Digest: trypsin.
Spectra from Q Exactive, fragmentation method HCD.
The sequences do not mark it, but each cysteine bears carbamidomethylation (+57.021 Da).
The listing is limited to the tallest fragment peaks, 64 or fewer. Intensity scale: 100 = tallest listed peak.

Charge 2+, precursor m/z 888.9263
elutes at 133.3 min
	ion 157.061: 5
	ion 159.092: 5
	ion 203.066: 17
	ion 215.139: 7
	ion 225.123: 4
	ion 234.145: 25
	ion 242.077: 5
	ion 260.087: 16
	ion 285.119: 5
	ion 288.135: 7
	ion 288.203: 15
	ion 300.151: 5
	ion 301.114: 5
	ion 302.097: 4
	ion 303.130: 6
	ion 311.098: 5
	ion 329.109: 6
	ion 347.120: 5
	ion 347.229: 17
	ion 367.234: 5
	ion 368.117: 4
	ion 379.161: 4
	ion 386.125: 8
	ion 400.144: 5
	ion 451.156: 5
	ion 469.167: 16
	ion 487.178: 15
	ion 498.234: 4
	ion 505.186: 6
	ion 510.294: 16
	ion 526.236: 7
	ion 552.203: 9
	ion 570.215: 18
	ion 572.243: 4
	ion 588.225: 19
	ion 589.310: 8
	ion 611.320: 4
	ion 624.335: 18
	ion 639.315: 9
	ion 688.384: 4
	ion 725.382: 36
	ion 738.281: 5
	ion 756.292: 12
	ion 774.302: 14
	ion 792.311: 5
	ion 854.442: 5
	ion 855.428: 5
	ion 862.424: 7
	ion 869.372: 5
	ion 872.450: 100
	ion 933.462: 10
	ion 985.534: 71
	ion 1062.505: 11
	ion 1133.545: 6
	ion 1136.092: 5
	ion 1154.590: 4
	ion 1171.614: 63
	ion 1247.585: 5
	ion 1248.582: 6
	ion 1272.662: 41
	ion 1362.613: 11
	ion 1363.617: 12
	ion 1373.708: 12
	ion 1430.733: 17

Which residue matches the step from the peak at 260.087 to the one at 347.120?
Taking the difference yields 87.033, in agreement with serine (S), residue mass 87.032.

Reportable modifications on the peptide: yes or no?
None to report.

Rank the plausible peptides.
SDGSGTTWIFTNYLSK, firm, 99%

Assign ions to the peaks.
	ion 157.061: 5 n/a
	ion 159.092: 5 imm. W
	ion 203.066: 17 b2
	ion 215.139: 7 n/a
	ion 225.123: 4 n/a
	ion 234.145: 25 y2
	ion 242.077: 5 b3-H2O
	ion 260.087: 16 b3
	ion 285.119: 5 n/a
	ion 288.135: 7 internal TW
	ion 288.203: 15 n/a
	ion 300.151: 5 n/a
	ion 301.114: 5 n/a
	ion 302.097: 4 n/a
	ion 303.130: 6 internal GSGT
	ion 311.098: 5 n/a
	ion 329.109: 6 b4-H2O
	ion 347.120: 5 b4
	ion 347.229: 17 y3
	ion 367.234: 5 n/a
	ion 368.117: 4 n/a
	ion 379.161: 4 internal TNY
	ion 386.125: 8 n/a
	ion 400.144: 5 n/a
	ion 451.156: 5 n/a
	ion 469.167: 16 n/a
	ion 487.178: 15 b6-H2O
	ion 498.234: 4 n/a
	ion 505.186: 6 b6
	ion 510.294: 16 y4
	ion 526.236: 7 n/a
	ion 552.203: 9 n/a
	ion 570.215: 18 n/a
	ion 572.243: 4 n/a
	ion 588.225: 19 b7-H2O
	ion 589.310: 8 n/a
	ion 611.320: 4 n/a
	ion 624.335: 18 y5
	ion 639.315: 9 n/a
	ion 688.384: 4 n/a
	ion 725.382: 36 y6
	ion 738.281: 5 n/a
	ion 756.292: 12 n/a
	ion 774.302: 14 b8-H2O
	ion 792.311: 5 b8
	ion 854.442: 5 y7-H2O
	ion 855.428: 5 y7-NH3
	ion 862.424: 7 n/a
	ion 869.372: 5 n/a
	ion 872.450: 100 y7
	ion 933.462: 10 n/a
	ion 985.534: 71 y8
	ion 1062.505: 11 n/a
	ion 1133.545: 6 n/a
	ion 1136.092: 5 n/a
	ion 1154.590: 4 y9-NH3
	ion 1171.614: 63 y9
	ion 1247.585: 5 n/a
	ion 1248.582: 6 n/a
	ion 1272.662: 41 y10
	ion 1362.613: 11 n/a
	ion 1363.617: 12 n/a
	ion 1373.708: 12 y11
	ion 1430.733: 17 y12